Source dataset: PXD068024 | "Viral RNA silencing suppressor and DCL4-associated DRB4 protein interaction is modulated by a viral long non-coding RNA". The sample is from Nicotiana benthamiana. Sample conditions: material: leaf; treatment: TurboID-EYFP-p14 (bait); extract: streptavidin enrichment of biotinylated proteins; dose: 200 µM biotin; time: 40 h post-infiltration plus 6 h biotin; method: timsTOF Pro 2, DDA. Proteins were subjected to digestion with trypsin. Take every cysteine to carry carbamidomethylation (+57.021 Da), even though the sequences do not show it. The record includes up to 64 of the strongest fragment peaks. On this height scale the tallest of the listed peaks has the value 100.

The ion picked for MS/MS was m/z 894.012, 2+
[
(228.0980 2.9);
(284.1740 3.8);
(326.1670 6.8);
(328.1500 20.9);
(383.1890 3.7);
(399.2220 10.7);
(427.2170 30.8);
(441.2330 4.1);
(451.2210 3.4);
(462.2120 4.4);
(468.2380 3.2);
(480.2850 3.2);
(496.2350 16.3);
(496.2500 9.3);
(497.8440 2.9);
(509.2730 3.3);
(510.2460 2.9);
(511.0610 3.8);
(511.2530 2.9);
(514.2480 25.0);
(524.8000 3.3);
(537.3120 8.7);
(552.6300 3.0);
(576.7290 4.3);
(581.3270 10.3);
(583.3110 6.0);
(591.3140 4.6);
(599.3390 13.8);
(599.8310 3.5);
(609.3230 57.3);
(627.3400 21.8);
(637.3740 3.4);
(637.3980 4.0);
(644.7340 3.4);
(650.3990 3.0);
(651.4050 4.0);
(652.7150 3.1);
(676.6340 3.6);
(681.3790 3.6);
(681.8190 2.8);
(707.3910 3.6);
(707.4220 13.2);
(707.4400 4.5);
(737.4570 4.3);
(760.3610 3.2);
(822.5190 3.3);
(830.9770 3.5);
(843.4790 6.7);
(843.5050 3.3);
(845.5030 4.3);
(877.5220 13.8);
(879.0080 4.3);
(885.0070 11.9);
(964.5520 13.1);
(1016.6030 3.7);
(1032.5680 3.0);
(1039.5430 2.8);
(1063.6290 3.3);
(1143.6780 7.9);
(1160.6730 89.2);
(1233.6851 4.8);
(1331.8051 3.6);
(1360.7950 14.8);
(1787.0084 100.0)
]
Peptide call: TPEVSIPVSGIGIGPVHK, probability 99%
Bonds covered: 13 of 17
Observed mass: 1786.009 Da
Residues the ladder does not order: P2-E3, G10-I11, P15-V16, H17-K18
Peak identities: y2 (284.1740), int. PEV (326.1670), b3 (328.1500), a4 (399.2220), b4 (427.2170), y4 (480.2850), b5-18 (496.2350), b5 (514.2480), y5 (537.3120), a6 (599.3390), b6-18 (609.3230), b6 (627.3400), y13(2+) (637.3740), y6 (650.3990), y7 (707.4220), y17(2+) (843.4790), y9 (877.5220), prec-18(2+) (885.0070), y10 (964.5520), y11 (1063.6290), y12 (1160.6730), y14 (1360.7950), prec (1787.0084)